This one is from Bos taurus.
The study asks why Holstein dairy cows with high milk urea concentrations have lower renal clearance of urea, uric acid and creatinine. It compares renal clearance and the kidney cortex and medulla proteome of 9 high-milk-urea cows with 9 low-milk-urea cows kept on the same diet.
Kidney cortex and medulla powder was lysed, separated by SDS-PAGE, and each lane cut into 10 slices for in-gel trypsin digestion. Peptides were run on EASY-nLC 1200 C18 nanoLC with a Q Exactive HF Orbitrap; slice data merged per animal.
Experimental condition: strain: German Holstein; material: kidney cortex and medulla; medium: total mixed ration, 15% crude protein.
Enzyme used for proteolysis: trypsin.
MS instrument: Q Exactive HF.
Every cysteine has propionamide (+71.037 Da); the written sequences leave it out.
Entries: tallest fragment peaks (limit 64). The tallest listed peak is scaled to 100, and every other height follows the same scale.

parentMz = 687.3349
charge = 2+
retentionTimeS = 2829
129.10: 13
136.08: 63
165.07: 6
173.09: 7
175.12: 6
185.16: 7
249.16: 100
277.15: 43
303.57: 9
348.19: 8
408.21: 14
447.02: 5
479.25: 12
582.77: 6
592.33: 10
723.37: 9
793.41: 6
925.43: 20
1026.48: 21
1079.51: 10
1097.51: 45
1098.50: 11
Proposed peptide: YLATSDMLASSSK
Conf.: 99%
Competing matches: none close
Formula: C58H96N14O22S
Mass error: +0.6 ppm
Intensity explained: 87%
Backbone bonds with an ion: 7 of 12
Source protein: Endoplasmic reticulum metallopeptidase 1 (ERMP1, A0ABI0NKG0)
Residues: 326-338
Protein's organism: Bos taurus
Peaks accounted for:
y4: 408.21
y5: 479.25
y6: 592.33
y7: 723.37
y9: 925.43
y10: 1026.48
y11: 1097.51
b2: 277.15
b3: 348.19
y1-H2O: 129.10
y11-H2O: 1079.51
a2: 249.16
internal-AT: 173.09
Y immonium: 136.08